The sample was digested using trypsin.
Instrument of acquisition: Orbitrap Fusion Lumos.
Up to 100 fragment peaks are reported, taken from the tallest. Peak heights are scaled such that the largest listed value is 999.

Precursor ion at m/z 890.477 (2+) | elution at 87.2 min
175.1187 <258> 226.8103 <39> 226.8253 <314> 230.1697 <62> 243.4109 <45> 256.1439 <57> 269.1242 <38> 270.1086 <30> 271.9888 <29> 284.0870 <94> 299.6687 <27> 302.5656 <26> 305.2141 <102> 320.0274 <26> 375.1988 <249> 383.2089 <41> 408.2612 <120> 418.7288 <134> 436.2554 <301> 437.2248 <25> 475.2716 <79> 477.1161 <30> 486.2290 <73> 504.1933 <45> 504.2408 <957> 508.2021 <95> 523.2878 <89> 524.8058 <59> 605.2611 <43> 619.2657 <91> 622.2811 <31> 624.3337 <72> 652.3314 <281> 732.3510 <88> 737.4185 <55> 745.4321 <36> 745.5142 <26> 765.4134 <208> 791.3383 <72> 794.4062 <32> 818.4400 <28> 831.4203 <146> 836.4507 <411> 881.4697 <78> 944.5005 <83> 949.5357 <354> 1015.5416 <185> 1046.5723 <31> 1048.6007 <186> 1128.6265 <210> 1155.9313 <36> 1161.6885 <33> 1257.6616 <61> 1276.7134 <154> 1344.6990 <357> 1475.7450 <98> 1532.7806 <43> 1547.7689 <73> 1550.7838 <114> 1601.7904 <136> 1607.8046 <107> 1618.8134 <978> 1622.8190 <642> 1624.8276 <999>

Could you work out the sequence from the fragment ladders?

Precursor m/z 890.477, charge 2+, neutral mass 1778.939 Da.

y ladder, read from the C-terminal end, beginning with water plus a proton (19.018):
y1 175.1187: +156.1009 = R
y3 375.1988: +200.0801 = a gap (could be A + E, or C + P, in either order)
y4 504.2408: +129.0420 = E
y5 619.2657: +115.0249 = D
y6 732.3510: +113.0853 = L/I
y7 831.4203: +99.0693 = V
y8 944.5005: +113.0802 = L/I
y9 1015.5416: +71.0411 = A
y10 1128.6265: +113.0849 = L/I
y11 1257.6616: +129.0351 = E
y12 1344.6990: +87.0374 = S
MH+ - last y ion: 435.25 = M with the terminal +304.21

b series (read from the N-terminus; start 1.007, a proton):
b1 436.2554: +435.2481 = M with the terminal +304.21
b2 523.2878: +87.0324 = S
b3 652.3314: +129.0436 = E
b4 765.4134: +113.0820 = L/I
b5 836.4507: +71.0373 = A
b6 949.5357: +113.0850 = L/I
b7 1048.6007: +99.0650 = V
b8 1161.6885: +113.0878 = L/I
b9 1276.7134: +115.0249 = D

Result: (tmtpro)-MSELALVLDE[200.0801 Da]R, incomplete where a mass is shown. L stands for leucine or isoleucine, which have the same mass.

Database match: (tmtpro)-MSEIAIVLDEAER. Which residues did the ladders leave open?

AE weighs 200.080, for the gap of 200.0801.
Calculated mass 1778.941 Da; observed 1778.939 Da.

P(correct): 99%
Peaks accounted for: 175.1187 (y1), 305.2141 (tag ion), 375.1988 (y3), 408.2612 (a1), 436.2554 (b1), 486.2290 (y4-H2O), 504.2408 (y4), 523.2878 (b2), 619.2657 (y5), 624.3337 (a3), 652.3314 (b3), 732.3510 (y6), 737.4185 (a4), 765.4134 (b4), 818.4400 (b5-H2O), 831.4203 (y7), 836.4507 (b5), 881.4697 (p-H2O²⁺), 944.5005 (y8), 949.5357 (b6), 1015.5416 (y9), 1048.6007 (b7), 1128.6265 (y10), 1161.6885 (b8), 1257.6616 (y11), 1276.7134 (b9), 1344.6990 (y12)